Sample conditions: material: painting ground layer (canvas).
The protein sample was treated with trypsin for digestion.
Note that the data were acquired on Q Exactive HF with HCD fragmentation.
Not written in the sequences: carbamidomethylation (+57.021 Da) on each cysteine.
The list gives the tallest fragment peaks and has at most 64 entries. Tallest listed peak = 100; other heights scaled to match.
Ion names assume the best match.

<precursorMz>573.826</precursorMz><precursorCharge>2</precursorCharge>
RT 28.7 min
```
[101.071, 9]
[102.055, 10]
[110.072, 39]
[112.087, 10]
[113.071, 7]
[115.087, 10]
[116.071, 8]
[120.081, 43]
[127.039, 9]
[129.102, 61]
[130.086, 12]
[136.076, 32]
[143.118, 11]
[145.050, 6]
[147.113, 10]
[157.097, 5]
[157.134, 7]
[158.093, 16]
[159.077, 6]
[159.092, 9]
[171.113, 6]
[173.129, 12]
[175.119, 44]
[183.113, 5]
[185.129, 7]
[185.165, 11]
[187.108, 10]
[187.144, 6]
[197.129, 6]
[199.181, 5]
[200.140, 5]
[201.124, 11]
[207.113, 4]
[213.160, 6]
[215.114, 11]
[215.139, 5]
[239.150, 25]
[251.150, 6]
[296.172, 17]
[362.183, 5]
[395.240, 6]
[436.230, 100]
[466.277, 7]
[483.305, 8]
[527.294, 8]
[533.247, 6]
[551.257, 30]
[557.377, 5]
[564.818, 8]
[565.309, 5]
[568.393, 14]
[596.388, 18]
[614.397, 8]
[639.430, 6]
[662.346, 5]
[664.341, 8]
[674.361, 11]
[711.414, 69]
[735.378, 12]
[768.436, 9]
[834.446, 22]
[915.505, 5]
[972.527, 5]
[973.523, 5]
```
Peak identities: 175.119 (y1 +R); 436.230 (y3 +NF); 551.257 (y4 +D); 664.341 (y5 +I); 483.305 (b4); 596.388 (b5 +I); 711.414 (b6 +D); 972.527 (b8 +NF); 158.093 (y1-NH3); 533.247 (y4-H2O); 466.277 (b4-NH3); 568.393 (a5); 564.818 (p-H2O++); 565.309 (p-NH3++); 185.165 (int LV-CO); 213.160 (int LV); 112.087 (R-NH3 immonium); 120.081 (F immonium); 973.523 (b8 13C)
Interpretation: RLVNIDNFR - strong, 90%
Mods: none | Backbone bonds with an ion: 4 of 8 | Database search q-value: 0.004 | Observed mass: 1145.637 Da | Order taken from the database: R1-N4, N7-F8